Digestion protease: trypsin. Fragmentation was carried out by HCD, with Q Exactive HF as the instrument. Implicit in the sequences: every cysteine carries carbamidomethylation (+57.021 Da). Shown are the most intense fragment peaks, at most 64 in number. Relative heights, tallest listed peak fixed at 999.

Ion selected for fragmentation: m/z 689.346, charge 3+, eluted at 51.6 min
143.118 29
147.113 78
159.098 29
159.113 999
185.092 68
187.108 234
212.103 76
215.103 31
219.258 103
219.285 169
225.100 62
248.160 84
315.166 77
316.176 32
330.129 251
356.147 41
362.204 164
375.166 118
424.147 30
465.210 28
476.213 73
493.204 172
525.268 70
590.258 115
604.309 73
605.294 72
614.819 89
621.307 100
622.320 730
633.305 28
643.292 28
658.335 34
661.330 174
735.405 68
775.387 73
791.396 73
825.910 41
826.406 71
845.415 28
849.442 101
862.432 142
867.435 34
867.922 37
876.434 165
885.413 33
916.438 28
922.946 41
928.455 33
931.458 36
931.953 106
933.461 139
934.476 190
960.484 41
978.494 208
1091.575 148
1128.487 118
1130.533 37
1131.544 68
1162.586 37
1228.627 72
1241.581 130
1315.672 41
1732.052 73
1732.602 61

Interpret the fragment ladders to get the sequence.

The 3+ precursor at m/z 689.346 corresponds to a neutral mass of 2065.016 Da.

y series, read from the C-terminus, beginning at water plus a proton (19.018):
y1 147.113: +128.095 = K
y2 248.160: +101.047 = T
y3 362.204: +114.044 = N
y4 525.268: +163.064 = Y
y5 622.320: +97.052 = P
y6 735.405: +113.085 = L/I
y7 849.442: +114.037 = N
y8 978.494: +129.052 = E
y9 1091.575: +113.081 = L/I
y10 1228.627: +137.052 = H
y11 1315.672: +87.045 = S
What remains between the final y ion and the whole peptide (MH+)? 750.35 = a gap, not read here

With a proton (1.007) as the starting point, the b ladder from the N-terminus reads:
b2 187.108: +186.101 = possibly S + V
b3 315.166: +128.058 = Q

The complement of y 1315.672 lies 436.19 from b 315.166: a gap, not read here

That gives (186.101 Da)Q(436.19 Da)SHLENLPYNTK; these steps do not settle the rest. Any L could be I.

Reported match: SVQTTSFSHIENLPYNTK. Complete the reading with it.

SV accounts for the 186.101 gap (calc. 186.100).
TTSF accounts for the 436.19 gap (calc. 436.196).
The whole peptide comes to 2065.012 Da, against 2065.016 measured.

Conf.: 99%
Fragment assignments:
- y1, 147.113
- a2, 159.113
- b2, 187.108
- SH internal, 225.100
- y2, 248.160
- b3, 315.166
- y3, 362.204
- PYN internal, 375.166
- PYNT internal, 476.213
- y4, 525.268
- y5-18, 604.309
- y5-17, 605.294
- y10(2+), 614.819
- y5, 622.320
- y11(2+), 658.335
- y6, 735.405
- y13(2+), 775.387
- y14(2+), 825.910
- y14(2+)+i, 826.406
- y7, 849.442
- y15-18(2+), 867.435
- y15-17(2+), 867.922
- y15(2+), 876.434
- y16-18(2+), 931.458
- y16-17(2+), 931.953
- y8-18, 960.484
- y8, 978.494
- y9, 1091.575
- y10, 1228.627
- y11, 1315.672